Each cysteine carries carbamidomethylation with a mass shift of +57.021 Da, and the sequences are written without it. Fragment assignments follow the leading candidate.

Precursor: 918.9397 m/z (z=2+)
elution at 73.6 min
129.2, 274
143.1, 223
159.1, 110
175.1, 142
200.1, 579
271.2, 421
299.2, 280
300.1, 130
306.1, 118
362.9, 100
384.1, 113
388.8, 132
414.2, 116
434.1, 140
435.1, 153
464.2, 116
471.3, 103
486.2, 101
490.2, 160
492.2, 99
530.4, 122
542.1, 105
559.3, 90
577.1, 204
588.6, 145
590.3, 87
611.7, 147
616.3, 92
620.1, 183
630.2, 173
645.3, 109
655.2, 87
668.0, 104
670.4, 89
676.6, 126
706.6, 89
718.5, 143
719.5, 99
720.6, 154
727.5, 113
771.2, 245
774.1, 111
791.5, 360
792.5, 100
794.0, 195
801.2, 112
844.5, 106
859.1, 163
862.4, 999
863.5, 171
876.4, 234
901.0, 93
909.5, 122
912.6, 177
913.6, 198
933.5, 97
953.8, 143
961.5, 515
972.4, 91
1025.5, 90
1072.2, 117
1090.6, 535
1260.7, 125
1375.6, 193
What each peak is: y7 = 862.4, b3 = 200.1, y9 = 1090.6, y8 = 961.5, a4 = 271.2, y6 = 791.5, b4 = 299.2, b9 = 876.4, b2 = 143.1, b6 = 577.1, y12 = 1375.6, y4 = 620.1, y7 isotope = 863.5, y1 = 175.1, a5 = 434.1, y11 = 1260.7, y2 = 306.1, Imm-W = 159.1, y7-H2O = 844.5, y6 isotope = 792.5, y3 = 492.2, b7-H2O = 616.3, b6-H2O = 559.3
Proposed peptide: AAGVYDGIEVAGNQWMR
Confidence: 99%
Also possible: none in contention
Mods: none
Formula: C80H121N23O25S
Calculated monoisotopic mass: 1835.8625 Da
Precursor error: +1.3 ppm
Intensity explained: 53%
Taxon: Methylorubrum extorquens
Order not fixed by the main ion series: G7-I8, G12-N13

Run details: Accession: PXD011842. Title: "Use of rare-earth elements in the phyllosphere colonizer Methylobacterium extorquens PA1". Material from Methylorubrum extorquens PA1 was analysed. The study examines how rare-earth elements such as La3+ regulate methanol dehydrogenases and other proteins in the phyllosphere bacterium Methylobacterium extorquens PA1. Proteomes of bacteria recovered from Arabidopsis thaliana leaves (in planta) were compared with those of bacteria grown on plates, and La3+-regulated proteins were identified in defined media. Conditions of this sample: strain: PA1; material: bacterial cells; setting: in planta (Arabidopsis thaliana phyllosphere). Proteins were proteolysed with trypsin. Fragmentation: HCD; instrument: Orbitrap Fusion. Fragment tolerance: 0.5 m/z.